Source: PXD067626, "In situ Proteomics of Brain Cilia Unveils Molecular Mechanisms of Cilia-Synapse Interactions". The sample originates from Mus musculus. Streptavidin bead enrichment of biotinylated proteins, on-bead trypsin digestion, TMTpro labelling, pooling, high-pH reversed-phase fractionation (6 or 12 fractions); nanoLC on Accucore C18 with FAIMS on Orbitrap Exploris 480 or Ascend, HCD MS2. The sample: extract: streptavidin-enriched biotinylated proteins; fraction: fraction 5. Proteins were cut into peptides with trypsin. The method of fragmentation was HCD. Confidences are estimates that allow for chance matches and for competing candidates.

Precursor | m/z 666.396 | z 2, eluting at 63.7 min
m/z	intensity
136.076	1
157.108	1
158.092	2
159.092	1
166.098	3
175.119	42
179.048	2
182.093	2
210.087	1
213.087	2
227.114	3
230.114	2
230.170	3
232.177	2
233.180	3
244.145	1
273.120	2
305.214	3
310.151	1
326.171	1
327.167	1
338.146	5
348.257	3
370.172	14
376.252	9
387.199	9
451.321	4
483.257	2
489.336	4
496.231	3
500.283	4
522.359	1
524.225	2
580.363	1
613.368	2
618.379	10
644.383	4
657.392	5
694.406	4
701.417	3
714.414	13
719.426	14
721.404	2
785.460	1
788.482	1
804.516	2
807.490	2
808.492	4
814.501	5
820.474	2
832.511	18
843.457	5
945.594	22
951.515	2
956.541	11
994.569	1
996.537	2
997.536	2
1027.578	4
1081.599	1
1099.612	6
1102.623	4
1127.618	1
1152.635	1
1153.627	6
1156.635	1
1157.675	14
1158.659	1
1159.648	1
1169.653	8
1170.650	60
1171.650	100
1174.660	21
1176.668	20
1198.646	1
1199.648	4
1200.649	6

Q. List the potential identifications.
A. [TMTpro]-ALETILPDR
Match probability: 99%
Other possibilities: none found

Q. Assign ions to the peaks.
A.
y1-H2O	157.11
y1-NH3	158.09
y1	175.12
y2-NH3	273.12
tag ion	305.21
internal LPD	326.17
a1	348.26
y3-NH3	370.17
b1	376.25
y3	387.20
y4-NH3	483.26
b2	489.34
y4	500.28
y5	613.37
b3	618.38
precursor-H2O²⁺	657.39
b4-H2O	701.42
y6	714.41
b4	719.43
a5	804.52
b5-H2O	814.50
b5	832.51
y7	843.46
b6	945.59
y8	956.54
b8	1157.68